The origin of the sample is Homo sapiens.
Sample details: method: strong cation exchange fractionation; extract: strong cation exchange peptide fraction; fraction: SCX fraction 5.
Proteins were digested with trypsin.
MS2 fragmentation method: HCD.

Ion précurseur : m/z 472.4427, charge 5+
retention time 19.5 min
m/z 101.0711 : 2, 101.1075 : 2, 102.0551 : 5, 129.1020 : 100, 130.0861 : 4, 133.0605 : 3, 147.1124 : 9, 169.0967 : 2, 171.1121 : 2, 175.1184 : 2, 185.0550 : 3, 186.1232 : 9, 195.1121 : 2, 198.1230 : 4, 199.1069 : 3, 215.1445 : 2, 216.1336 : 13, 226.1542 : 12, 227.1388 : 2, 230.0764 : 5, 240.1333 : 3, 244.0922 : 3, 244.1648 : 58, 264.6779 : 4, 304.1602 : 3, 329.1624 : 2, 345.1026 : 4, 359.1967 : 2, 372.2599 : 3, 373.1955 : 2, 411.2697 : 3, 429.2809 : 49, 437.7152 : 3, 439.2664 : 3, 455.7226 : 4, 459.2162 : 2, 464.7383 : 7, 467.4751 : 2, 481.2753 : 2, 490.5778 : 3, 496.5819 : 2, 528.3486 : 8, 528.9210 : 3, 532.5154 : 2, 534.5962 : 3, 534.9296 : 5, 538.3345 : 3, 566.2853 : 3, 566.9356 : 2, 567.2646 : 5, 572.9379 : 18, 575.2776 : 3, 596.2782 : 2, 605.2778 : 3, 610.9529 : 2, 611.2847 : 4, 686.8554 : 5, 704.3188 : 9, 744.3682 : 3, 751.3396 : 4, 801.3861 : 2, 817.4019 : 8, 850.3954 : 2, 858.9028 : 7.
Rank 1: SKSKDQAEEKIQN[Deamidated]NDNVGKPK
ID confidence: 0.70
Also possible: SKSKDQAEEKIQNN[Deamidated]DNVGKPK 0.15; SKSKDQAEEKIQ[Deamidated]NNDNVGKPK 0.10
Positional isomers that this scan does not fully resolve.
Taxon: Homo sapiens
Annotation (best match): 147.1124 = y1 | 244.1648 = y2 | 372.2599 = y3 | 429.2809 = y4 | 215.1445 = y4 2+ | 528.3486 = y5 | 264.6779 = y5 2+ | 216.1336 = b2 | 373.1955 = b7 2+ | 437.7152 = b8 2+ | 566.2853 = b10 2+ | 686.8554 = b12 2+ | 744.3682 = b13 2+ | 496.5819 = b13 3+ | 801.3861 = b14 2+ | 534.5962 = b14 3+ | 858.9028 = b15 2+ | 572.9379 = b15 3+ | 610.9529 = b16 3+ | 129.1020 = y1-H2O | 130.0861 = y1-NH3 | 226.1542 = y2-H2O | 227.1388 = y2-NH3 | 411.2697 = y4-H2O | 198.1230 = b2-H2O | 199.1069 = b2-NH3 | 329.1624 = b6-NH3 2+ | 850.3954 = b15-NH3 2+ | 186.1232 = internal GK | 230.0764 = internal N[Deamidated]N | 244.0922 = internal DQ | 345.1026 = internal N[Deamidated]ND | 459.2162 = internal SKDQ | 101.0711 = immonium Q | 101.1075 = immonium K | 102.0551 = immonium E | 534.9296 = b14 3+ M+1 | 611.2847 = b16 3+ M+1